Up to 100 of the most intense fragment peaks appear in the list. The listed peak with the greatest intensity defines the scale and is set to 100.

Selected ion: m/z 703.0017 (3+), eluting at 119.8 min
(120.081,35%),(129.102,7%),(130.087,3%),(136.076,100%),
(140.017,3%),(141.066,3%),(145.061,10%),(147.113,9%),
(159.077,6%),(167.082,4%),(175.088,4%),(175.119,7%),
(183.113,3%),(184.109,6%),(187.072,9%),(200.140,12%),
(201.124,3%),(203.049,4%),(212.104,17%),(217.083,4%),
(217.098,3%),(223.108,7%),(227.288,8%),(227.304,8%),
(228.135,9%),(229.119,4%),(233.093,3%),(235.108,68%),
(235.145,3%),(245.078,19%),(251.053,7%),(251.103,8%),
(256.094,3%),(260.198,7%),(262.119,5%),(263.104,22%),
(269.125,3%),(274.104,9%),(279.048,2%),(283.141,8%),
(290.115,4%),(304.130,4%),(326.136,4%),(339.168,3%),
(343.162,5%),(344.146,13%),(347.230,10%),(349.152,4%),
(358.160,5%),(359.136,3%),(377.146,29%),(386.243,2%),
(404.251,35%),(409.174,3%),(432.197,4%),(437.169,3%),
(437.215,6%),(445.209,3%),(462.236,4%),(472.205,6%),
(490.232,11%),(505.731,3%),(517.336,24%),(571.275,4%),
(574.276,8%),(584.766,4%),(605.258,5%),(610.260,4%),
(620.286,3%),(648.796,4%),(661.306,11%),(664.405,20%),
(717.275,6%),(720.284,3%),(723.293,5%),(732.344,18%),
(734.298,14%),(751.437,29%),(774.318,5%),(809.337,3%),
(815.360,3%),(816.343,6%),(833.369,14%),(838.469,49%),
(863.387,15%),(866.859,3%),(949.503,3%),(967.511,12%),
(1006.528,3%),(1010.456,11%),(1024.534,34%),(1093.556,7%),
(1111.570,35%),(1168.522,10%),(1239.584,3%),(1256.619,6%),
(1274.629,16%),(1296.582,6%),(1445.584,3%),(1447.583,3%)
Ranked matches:
1) DFNIDEVYSGESSFIGSLK 0.99
Formula: C94H139N21O34; Calculated mass: 2105.9793 Da; Error: +1.9 ppm; Matched intensity: 76%; Measured neutral mass: 2105.983 Da
Annotation:
120.081,immonium F
129.102,y1-H2O
130.087,y1-NH3
136.076,immonium Y
145.061,int. SG
147.113,y1
159.077,int. GE-CO
183.113,int. SL-H2O
187.072,int. GE
200.140,int. NI-CO
201.124,int. SL
217.083,int. ES
223.108,int. YS-CO
228.135,int. NI
229.119,int. ID
233.093,int. YS-H2O
235.108,a2
245.078,int. DE
251.103,int. YS
256.094,int. SGE-H2O
260.198,y2
262.119,int. FN
263.104,b2
274.104,int. SGE
326.136,int. DEV-H2O
343.162,int. NID
344.146,int. DEV
347.230,y3
349.152,a3
358.160,int. IDE
359.136,b3-H2O
377.146,b3
386.243,y4-H2O
404.251,y4
437.169,int. YSGE
462.236,a4
472.205,int. NIDE
490.232,b4
517.336,y5
605.258,b5
664.405,y6
717.275,b6-NH3
734.298,b6
751.437,y7
815.360,b7-H2O
816.343,b7-NH3
833.369,b7
838.469,y8
949.503,y9-H2O
967.511,y9
1006.528,y10-H2O
1024.534,y10
1093.556,y11-H2O
1111.570,y11
1256.619,y12-H2O
1274.629,y12

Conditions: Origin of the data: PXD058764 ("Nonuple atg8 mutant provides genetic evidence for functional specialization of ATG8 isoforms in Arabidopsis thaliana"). The biological material was derived from Arabidopsis thaliana. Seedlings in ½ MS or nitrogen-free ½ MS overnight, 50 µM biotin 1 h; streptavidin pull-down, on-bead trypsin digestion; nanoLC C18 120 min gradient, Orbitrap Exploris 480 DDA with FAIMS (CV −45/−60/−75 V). Experimental condition: strain: Col-0; material: seedlings, 7-day-old; extract: streptavidin pull-down of biotinylated proteins, on-bead trypsin digest. Enzyme: trypsin. Fragmentation: HCD; instrument: Orbitrap Exploris 480.